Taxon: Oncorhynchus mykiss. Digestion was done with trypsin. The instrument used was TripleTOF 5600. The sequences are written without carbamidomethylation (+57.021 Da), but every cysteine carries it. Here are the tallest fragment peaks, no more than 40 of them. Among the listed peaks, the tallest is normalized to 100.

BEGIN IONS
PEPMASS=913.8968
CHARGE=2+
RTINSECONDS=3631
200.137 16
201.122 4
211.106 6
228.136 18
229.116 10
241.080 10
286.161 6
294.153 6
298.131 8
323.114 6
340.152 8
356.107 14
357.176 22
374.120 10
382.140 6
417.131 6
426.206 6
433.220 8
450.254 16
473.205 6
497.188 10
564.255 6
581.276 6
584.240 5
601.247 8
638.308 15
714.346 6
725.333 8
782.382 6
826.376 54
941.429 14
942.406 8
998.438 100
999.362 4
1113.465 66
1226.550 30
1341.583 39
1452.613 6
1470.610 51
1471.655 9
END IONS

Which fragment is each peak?
450.254 (y3 +FQR), 581.276 (y4 +M), 638.308 (y5 +G), 725.333 (y6 +S), 826.376 (y7 +T), 941.429 (y8 +D), 998.438 (y9 +G), 1113.465 (y10 +D), 1226.550 (y11 +I), 1341.583 (y12 +D), 1470.610 (y13 +E), 228.136 (b2 +NL), 357.176 (b3 +E), 601.247 (b5 +ED), 433.220 (y3-NH3), 564.255 (y4-NH3), 1452.613 (y13-H2O), 211.106 (b2-NH3), 340.152 (b3-NH3), 200.137 (a2), 356.107 (internal EED-H2O), 374.120 (internal EED)

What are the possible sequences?
NLEEDIDGDTSGMFQR
Confidence: 99%

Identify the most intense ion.
The peak at m/z 998.438 is the ion y9, which here means the last 9 residues (GDTSGMFQR), charge 1+.